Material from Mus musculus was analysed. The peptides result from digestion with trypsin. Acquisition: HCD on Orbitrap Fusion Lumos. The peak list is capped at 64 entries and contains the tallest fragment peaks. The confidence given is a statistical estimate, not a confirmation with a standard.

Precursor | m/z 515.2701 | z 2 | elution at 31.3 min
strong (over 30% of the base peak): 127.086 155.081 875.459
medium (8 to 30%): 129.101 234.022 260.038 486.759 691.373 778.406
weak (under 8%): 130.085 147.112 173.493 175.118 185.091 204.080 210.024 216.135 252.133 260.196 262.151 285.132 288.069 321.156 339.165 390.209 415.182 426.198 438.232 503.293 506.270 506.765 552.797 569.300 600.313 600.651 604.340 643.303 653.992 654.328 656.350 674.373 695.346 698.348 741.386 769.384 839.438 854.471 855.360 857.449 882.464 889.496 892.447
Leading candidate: GPPSSTLGASR (0.99)
Modifications: none | Molecular formula: C42H72N14O16 | Calculated monoisotopic mass: 1028.5251 Da | Precursor mass error: +0.6 ppm | Matched intensity: 72% | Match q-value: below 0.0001 | Protein match: Myosin IF (Myo1f, Q8CG29) | Location: 983-993 | Organism: Mus musculus | Precursor neutral mass: 1028.526 Da
Fragment assignments: 875.459 (y9), 127.086 (a2), 155.081 (b2), 778.406 (y8), 691.373 (y7), 486.759 (y10++), 857.449 (y9-H2O), 604.340 (y6), 390.209 (y4), 438.232 (y9++), 503.293 (y5), 252.133 (b3), 175.118 (y1), 339.165 (b4), 262.151 (y2), 185.091 (int. PS), 321.156 (b4-H2O), 426.198 (b5)